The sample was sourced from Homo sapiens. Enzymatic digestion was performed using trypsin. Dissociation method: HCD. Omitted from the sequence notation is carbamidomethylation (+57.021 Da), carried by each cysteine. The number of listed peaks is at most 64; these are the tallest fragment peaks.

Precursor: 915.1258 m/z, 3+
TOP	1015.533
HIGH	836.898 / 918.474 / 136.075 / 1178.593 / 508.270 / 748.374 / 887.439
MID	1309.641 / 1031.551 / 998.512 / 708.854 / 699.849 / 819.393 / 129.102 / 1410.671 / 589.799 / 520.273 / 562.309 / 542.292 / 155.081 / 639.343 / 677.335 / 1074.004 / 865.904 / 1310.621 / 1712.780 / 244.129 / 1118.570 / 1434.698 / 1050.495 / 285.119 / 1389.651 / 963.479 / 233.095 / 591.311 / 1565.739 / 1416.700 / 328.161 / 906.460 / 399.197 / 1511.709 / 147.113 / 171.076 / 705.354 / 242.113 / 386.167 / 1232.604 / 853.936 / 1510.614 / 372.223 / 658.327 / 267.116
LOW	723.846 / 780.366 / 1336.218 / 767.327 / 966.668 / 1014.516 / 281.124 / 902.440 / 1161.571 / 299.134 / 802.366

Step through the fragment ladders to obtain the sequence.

At charge 3+, a precursor m/z of 915.1258 gives a neutral mass of 2742.356 Da.

Reading the y ions from the C-terminus, with water plus a proton (19.018) as the start:
y1 147.113: +128.095 = K
y(n) 562.309: +415.196 = an unassigned stretch
y(n) 677.335: +115.026 = D
y(n) 748.374: +71.039 = A
y(n) 1015.533: +267.159 = an unassigned stretch
y(n) 1178.593: +163.060 = Y
y(n) 1309.641: +131.048 = M
y(n) 1410.671: +101.030 = T
y(n) 1511.709: +101.038 = T
y(n) 1712.780: +201.071 = a mass that would fit N + S
Taking the last y ion from MH+ leaves 1030.58 = an unassigned stretch

Here is the b series, read from the N-terminus and starting from a proton (1.007):
b2 244.129: +243.122 = a mass that would fit D + K, or R + S
b4 520.273: +276.144 = a mass that would fit L/I + Y
b5 591.311: +71.038 = A
b6 705.354: +114.043 = N
b7 819.393: +114.039 = N
b8 918.474: +99.081 = V
b9 1031.551: +113.077 = L/I
b10 1118.570: +87.019 = S
b(n) 1232.604: +114.034 = possibly N, or G + G
b(n) 1434.698: +202.094 = a mass that would fit A + M, or T + T
b(n) 1565.739: +131.041 = M

What the steps support is {243.122}{276.144}ANNVLS{114.034}TTMY{267.159}AD{415.196}K; they leave the rest open. L is written for L/I.

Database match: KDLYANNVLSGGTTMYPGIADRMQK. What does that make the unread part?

243.122: KD, 243.122 by calculation
276.144: LY, 276.147 by calculation
114.034: GG, 114.043 by calculation
267.159: PGI, 267.158 by calculation
415.196: RMQ, 415.200 by calculation
Peptide mass: 2742.347 Da (calculated).

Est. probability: 0.99
Annotated peaks:
mz,ion
129.10,y1-H2O
136.08,Y immonium
147.11,y1
155.08,internal PG
233.10,internal TM
244.13,b2
328.16,internal NNV
399.20,internal ANNV
508.27,y9 2+
520.27,b4
562.31,y4
589.80,y10 2+
591.31,b5
658.33,b13-H2O 2+
677.34,y5
705.35,b6
708.85,b14-H2O 2+
748.37,y6
802.37,b7-NH3
819.39,b7
918.47,b8
998.51,b19 2+
1014.52,b9-NH3
1015.53,y9
1031.55,b9
1118.57,b10
1161.57,y10-NH3
1178.59,y10
1232.60,b12
1309.64,y11
1410.67,y12
1416.70,b14-H2O
1434.70,b14
1511.71,y13
1565.74,b15
1712.78,y16